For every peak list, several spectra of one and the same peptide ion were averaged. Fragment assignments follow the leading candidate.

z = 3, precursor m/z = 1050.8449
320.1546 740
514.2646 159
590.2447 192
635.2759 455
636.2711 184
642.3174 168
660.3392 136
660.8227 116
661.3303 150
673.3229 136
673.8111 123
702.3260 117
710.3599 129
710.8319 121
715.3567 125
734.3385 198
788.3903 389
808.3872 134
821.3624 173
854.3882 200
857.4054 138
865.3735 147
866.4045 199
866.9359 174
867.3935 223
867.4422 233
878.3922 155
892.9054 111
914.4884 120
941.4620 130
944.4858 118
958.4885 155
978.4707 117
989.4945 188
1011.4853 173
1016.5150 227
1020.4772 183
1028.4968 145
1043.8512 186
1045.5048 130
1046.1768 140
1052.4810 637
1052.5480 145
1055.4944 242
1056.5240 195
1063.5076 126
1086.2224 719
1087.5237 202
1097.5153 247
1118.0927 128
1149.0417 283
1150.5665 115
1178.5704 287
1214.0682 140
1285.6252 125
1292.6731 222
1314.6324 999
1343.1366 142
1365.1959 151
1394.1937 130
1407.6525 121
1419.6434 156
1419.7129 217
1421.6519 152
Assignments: [(320.15, "y3"), (635.28, "y7"), (734.34, "y8"), (821.36, "y9"), (878.39, "y10"), (1419.64, "y15"), (660.34, "b6"), (788.39, "b7"), (958.49, "b9"), (1178.57, "b11"), (1419.71, "b13"), (514.26, "b5-H2O"), (642.32, "b6-H2O"), (941.46, "b9-NH3"), (1150.57, "a11"), (636.27, "y7 isotope")]
Hits:
* SMLVTQQGLGYLQPNTPPPSYGSVGGSNPFG (confidence 0.90)
Formula: C140H212N36O45S
Calculated monoisotopic mass: 3149.5128 Da
Residues whose order the peaks leave open: S1-Q6, G8-L9, G10-Y11, L12-Q13, P14-T16, P17-Y21, G25-N28, P29-G31

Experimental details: Origin (species): Zea mays. The spectra were recorded with CID fragmentation.